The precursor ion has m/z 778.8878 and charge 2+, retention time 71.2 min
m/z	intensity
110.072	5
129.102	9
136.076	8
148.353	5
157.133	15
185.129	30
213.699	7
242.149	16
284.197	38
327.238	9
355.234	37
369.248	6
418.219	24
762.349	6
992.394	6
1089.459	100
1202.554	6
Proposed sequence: LAVAIPDDSAADGWR [likely, 80%] or LAVAIPDDSAEGGWR [unlikely, 5%]
More than one sequence is compatible with the scan.
Measured neutral mass: 1555.761 Da
Fragment ions, assuming the first:
- 1089.46: y10
- 284.20: b3
- 355.23: b4
- 185.13: b2
- 418.22: y3
- 242.15: internal AVA
- 157.13: a2
- 327.24: a4
- 762.35: y7
- 992.39: y9
- 1202.55: y11

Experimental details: Source organism: Microbacterium sp. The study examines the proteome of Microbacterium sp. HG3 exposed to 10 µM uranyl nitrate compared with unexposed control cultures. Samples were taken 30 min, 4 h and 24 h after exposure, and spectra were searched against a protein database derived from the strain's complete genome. Proteolysis: trypsin. MS/MS acquired on Q Exactive HF.